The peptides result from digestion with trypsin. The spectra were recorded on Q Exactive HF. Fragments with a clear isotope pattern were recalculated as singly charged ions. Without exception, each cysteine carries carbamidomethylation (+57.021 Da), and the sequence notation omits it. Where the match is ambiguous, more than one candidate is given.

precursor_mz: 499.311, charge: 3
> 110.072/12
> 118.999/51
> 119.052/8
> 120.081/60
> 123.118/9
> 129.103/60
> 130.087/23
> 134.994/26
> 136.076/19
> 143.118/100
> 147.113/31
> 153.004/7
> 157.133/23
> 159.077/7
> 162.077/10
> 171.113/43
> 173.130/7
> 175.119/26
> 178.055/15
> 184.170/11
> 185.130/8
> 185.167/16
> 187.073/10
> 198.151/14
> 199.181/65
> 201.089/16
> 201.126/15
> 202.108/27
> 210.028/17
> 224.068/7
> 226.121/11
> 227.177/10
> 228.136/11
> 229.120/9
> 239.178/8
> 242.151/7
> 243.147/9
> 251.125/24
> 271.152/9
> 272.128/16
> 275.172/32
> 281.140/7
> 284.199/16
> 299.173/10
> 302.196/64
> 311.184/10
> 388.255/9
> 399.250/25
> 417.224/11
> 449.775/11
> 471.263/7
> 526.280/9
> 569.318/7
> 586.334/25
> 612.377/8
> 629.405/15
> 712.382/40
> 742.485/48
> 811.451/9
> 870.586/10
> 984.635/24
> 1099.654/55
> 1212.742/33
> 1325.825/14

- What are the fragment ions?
  y(1)-18 at 129.10 | y(1)-17 at 130.09 | a(2) at 143.12 | y(1) at 147.11 | b(2) at 171.11 | y(2)-17 at 201.13 | int. LGA at 242.15 | y(3) at 275.17 | b(3) at 284.20 | y(4) at 388.26 | y(6)-17 at 612.38 | y(6) at 629.41 | y(7) at 742.49 | y(8) at 870.59 | y(9) at 984.64 | y(10) at 1099.65 | y(11) at 1212.74 | y(12) at 1325.83

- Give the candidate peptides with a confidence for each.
    GLLIDNKLQLLGAK (high)

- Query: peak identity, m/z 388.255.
  The peak at m/z 388.255 is the ion y(4), which here means the last 4 residues (LGAK), charge 1+.

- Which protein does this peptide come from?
  External NADH-ubiquinone oxidoreductase 1, mitochondrial (NDE1, P40215, Saccharomyces cerevisiae), residues 404 to 417.

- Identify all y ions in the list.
  y1, y3, y4, y6, y7, y8, y9, y10, y11 and y12.